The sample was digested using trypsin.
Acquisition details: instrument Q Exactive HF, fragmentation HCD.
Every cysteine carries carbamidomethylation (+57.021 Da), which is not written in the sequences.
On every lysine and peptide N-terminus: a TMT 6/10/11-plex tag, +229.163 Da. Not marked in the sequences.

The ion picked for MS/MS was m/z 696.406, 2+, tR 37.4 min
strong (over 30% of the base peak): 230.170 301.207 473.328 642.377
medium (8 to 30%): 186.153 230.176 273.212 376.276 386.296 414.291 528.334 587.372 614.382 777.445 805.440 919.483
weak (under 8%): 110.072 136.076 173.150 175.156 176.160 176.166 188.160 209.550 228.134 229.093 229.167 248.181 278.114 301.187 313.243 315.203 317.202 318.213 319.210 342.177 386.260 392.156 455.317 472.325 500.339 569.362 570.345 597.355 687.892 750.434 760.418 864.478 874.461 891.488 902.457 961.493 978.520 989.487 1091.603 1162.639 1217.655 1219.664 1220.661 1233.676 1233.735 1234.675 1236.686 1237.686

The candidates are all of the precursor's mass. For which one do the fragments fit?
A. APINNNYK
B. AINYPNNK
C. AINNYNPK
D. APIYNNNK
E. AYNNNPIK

C, AINNYNPK. b and y ions matched: 3 for A, 7 for B, 13 for C, 3 for D and 3 for E.

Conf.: 0.99
Peak labels: 376.276 y1, 473.328 y2, 587.372 y3, 750.434 y4, 864.478 y5, 978.520 y6, 1091.603 y7, 301.207 b1, 414.291 b2, 528.334 b3, 642.377 b4, 805.440 b5, 919.483 b6, 455.317 y2-H2O, 569.362 y3-H2O, 570.345 y3-NH3, 961.493 y6-NH3, 902.457 b6-NH3, 273.212 a1, 386.296 a2, 500.339 a3, 614.382 a4, 777.445 a5, 891.488 a6, 687.892 parent-NH3++, 228.134 int. IN, 229.093 int. NN, 278.114 int. NY, 342.177 int. INN, 392.156 int. NNY, 136.076 Y immonium, 230.170 whole tag